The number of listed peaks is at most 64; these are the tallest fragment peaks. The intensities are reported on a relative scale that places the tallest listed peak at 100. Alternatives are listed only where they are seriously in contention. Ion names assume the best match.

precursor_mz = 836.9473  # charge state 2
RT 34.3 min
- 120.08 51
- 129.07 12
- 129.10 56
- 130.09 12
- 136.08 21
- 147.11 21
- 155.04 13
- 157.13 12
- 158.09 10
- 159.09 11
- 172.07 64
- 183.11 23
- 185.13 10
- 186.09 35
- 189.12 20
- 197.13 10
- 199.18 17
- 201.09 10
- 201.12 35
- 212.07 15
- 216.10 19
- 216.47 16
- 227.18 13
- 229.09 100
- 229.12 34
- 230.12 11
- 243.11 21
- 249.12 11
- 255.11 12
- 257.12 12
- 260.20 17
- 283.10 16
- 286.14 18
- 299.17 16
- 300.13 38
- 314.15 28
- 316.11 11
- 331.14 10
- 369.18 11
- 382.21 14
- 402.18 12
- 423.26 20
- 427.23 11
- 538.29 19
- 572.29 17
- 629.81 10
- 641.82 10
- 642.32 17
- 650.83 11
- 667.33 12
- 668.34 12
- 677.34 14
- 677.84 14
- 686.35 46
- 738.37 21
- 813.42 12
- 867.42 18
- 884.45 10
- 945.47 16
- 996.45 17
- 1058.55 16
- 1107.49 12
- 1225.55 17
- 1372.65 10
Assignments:
y2 189.12
a2 201.12
b2 229.12
int. GAN 243.11
int. ANA 257.12
b3 286.14
int. NAI 299.17
int. GANA 314.15
b4-H2O 369.18
b13-H2O++ 641.82
b13-NH3++ 642.32
b13++ 650.83
b14-H2O++ 677.34
b14-NH3++ 677.84
b14++ 686.35
b8-H2O 813.42
b9 945.47
b10 1058.55
Proposed peptide: LDGTTNKTNLGANAILG
Match confidence: 90%
Modified residues: none; Precursor mass error: +0.5 ppm; Backbone bonds with an ion: 7 of 16; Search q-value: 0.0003; Observed mass: 1671.880 Da; Cleavage: one end was not made by the enzyme

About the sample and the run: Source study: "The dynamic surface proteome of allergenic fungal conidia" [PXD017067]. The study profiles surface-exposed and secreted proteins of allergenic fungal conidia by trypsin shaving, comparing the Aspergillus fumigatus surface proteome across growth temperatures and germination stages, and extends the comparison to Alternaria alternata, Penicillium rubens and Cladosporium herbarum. Live conidia washed in ammonium bicarbonate, shaved with trypsin for 5 min, filtered and dried; secreted proteins purified by C4 SPE and digested. Nano-RSLC C18 reversed-phase, Q Exactive Plus/HF, positive mode, Top10 DDA with HCD. Conditions of this sample: organism: Alternaria alternata; material: resting conidia. Protein cleavage by trypsin.